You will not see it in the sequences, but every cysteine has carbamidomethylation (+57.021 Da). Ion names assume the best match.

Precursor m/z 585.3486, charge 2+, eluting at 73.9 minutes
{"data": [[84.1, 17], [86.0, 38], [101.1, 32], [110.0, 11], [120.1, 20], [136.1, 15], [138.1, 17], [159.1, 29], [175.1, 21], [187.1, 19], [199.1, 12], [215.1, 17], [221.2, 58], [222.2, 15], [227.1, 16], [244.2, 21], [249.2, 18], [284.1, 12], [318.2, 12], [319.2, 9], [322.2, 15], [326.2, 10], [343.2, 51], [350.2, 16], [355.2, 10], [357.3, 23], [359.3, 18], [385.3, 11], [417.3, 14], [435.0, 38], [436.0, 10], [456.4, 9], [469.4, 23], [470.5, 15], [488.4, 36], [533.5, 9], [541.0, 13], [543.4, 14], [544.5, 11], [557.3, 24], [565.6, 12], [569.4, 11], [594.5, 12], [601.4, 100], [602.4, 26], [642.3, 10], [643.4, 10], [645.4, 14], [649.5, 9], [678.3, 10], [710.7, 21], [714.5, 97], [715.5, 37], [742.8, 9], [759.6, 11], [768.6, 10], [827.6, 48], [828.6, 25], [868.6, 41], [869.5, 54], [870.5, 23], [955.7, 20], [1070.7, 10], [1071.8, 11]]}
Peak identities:
175.1	y1 +R
359.3	y3 +AI
488.4	y4 +E
601.4	y5 +L
714.5	y6 +L
827.6	y7 +L
955.7	y8 +Q
1070.7	y9 +D
215.1	b2 +VD
343.2	b3 +Q
456.4	b4 +L
569.4	b5 +L
326.2	b3-NH3
187.1	a2
86.0	immonium L/I
602.4	y5 isotope
715.5	y6 isotope
828.6	y7 isotope
Call: VDQLLLEAIR
Reliability: 99%
Chemical formula: C52H92N14O16; Mass error: +0.9 ppm; Cleavages seen: 8 of 9; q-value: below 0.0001; Organism: Toxoplasma gondii

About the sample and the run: The sample was sourced from Toxoplasma gondii. The digestion used trypsin. Spectra were acquired on Orbitrap Eclipse. Fragment tolerance: 0.5 m/z.